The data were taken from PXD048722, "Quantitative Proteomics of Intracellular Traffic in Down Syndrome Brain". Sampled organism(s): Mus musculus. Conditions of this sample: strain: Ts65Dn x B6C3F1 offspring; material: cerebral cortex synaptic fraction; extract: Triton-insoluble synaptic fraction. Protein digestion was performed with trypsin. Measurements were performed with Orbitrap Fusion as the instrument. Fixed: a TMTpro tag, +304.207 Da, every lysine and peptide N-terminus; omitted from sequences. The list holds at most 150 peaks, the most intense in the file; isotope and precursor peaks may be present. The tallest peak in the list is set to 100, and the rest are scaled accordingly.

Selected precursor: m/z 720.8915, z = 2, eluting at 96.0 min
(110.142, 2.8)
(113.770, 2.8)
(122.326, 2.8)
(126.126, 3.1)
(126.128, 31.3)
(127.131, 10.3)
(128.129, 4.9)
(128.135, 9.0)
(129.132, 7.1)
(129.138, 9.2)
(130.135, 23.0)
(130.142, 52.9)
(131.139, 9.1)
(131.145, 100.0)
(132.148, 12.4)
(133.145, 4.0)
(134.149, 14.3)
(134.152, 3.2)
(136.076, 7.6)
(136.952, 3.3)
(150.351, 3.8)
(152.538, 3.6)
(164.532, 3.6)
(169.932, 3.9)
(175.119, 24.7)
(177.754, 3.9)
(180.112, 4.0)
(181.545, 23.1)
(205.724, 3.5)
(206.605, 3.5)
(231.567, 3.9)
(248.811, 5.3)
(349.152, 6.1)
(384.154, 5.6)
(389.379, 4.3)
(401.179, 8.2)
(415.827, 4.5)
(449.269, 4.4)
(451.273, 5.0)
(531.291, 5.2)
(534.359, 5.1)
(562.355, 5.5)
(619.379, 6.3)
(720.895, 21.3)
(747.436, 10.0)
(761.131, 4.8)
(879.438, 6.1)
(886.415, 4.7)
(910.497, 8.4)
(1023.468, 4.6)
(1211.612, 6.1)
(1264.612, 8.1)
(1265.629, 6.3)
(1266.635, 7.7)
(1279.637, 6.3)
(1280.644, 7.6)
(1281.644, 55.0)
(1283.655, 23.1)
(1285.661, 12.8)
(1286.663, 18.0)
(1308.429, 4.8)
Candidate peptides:
* GSIGQYIQDR, 99%
Modifications: only the fixed ones; Chemical formula: C56[13C]7H102N16[15N]2O20; Theoretical neutral mass: 1439.7693 Da; Explained intensity: 61%; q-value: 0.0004; From protein: Ubiquitin carboxyl-terminal hydrolase CYLD (Cyld, Q80TQ2)
Assigned peaks:
mz,ion
175.119,y1
531.291,y4
879.438,y7
449.269,b2
562.355,b3
619.379,b4
747.436,b5
910.497,b6
401.179,y3-NH3
534.359,a3
720.895,parent^2
349.152,internal GQY
136.076,imm. Y
126.126,reporter
126.128,reporter
127.131,reporter
128.129,reporter
128.135,reporter
129.132,reporter
129.138,reporter
130.135,reporter
130.142,reporter
131.139,reporter
131.145,reporter
132.148,reporter
133.145,reporter
134.149,reporter
134.152,reporter